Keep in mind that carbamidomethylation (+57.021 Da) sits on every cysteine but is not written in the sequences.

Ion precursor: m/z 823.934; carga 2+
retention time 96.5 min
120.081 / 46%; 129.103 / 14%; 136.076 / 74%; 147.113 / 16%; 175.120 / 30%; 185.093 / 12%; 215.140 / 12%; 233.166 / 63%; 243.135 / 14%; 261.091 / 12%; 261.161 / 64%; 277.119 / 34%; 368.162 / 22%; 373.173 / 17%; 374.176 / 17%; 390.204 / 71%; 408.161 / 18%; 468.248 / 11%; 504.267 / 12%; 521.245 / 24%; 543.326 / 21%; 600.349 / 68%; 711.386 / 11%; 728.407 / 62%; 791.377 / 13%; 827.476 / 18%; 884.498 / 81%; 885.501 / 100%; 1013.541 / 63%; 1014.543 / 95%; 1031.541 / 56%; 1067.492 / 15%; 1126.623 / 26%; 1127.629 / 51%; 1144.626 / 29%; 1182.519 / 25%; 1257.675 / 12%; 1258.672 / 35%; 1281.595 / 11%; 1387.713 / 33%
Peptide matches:
#1 IFEMLEGVQGPTAVR, near certain
Theoretical neutral mass: 1645.8498 Da; Matched intensity: 55%
What each peak is:
- 120.08: imm. F
- 175.12: y1
- 215.14: LE-CO internal
- 233.17: a2
- 243.14: LE internal
- 261.09: EM internal
- 261.16: b2
- 277.12: FE internal
- 374.18: EML internal
- 390.20: b3
- 408.16: FEM internal
- 521.25: b4
- 543.33: y5
- 600.35: y6
- 711.39: y7-NH3
- 728.41: y7
- 827.48: y8
- 884.50: y9
- 1013.54: y10
- 1126.62: y11
- 1257.68: y12

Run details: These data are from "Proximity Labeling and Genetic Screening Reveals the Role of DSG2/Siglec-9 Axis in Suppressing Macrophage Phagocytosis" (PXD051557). Sample source (organism): Homo sapiens. Experimental condition: strain: A375 melanoma cell line; material: cells; extract: streptavidin enrichment of biotinylated proteins. Digest: trypsin. MS instrument: Q Exactive | fragmentation: HCD.